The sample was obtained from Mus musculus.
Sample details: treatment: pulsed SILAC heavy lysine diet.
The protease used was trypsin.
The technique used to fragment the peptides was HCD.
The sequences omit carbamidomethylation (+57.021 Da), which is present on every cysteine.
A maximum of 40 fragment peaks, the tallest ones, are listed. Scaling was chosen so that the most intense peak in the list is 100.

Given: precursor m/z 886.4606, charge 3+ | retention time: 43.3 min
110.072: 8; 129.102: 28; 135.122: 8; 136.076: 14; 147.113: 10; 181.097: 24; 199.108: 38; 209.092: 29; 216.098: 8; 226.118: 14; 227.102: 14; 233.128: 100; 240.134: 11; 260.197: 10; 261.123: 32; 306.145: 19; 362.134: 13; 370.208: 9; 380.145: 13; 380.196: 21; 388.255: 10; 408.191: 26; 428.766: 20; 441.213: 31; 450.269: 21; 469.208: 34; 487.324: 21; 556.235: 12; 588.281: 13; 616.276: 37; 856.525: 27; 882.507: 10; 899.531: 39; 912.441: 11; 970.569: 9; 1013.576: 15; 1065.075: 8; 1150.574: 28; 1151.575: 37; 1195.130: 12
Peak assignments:
- y1-H2O, 129.102
- immonium Y, 136.076
- y1, 147.113
- a2, 199.108
- b2-H2O, 209.092
- b2, 227.102
- y2, 260.197
- b3-H2O, 306.145
- y3, 388.255
- int(PYF), 408.191
- y8(2+), 450.269
- b4-H2O, 469.208
- y4, 487.324
- int(PQSQD), 556.235
- b5-H2O, 616.276
- y8-NH3, 882.507
- y8, 899.531
- y9, 1013.576
Suggested sequence: EPPYFVEKPQSQDVNPGTR[Deamidated]VQLK (confidence 40%)
Precursor neutral mass: 2656.360 Da